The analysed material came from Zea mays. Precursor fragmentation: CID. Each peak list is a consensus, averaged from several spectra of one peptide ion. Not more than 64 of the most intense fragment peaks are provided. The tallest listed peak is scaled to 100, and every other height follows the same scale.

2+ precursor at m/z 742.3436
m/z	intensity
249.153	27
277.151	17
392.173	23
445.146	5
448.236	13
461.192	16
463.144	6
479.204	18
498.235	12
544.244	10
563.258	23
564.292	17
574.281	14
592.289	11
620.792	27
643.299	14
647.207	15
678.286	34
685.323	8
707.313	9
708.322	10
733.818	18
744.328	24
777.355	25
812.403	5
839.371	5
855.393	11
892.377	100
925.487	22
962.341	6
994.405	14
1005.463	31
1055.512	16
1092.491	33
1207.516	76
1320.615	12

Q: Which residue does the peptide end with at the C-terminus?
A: Lysine (K)

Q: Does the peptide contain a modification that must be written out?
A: No, none.

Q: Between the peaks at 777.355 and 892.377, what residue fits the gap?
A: The separation is 115.022, consistent with aspartate (D) at residue mass 115.027.

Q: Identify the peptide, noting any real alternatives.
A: YLDSIDVDDSDVK
Estimated probability: 99%

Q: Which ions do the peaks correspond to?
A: 448.236 [y4] | 563.258 [y5] | 678.286 [y6] | 777.355 [y7] | 892.377 [y8] | 1005.463 [y9] | 1092.491 [y10] | 1207.516 [y11] | 1320.615 [y12] | 277.151 [b2] | 392.173 [b3] | 479.204 [b4] | 592.289 [b5] | 707.313 [b6] | 461.192 [b4-H2O] | 574.281 [b5-H2O] | 249.153 [a2] | 564.292 [a5] | 733.818 [precursor-NH3++] | 445.146 [internal-DVDD]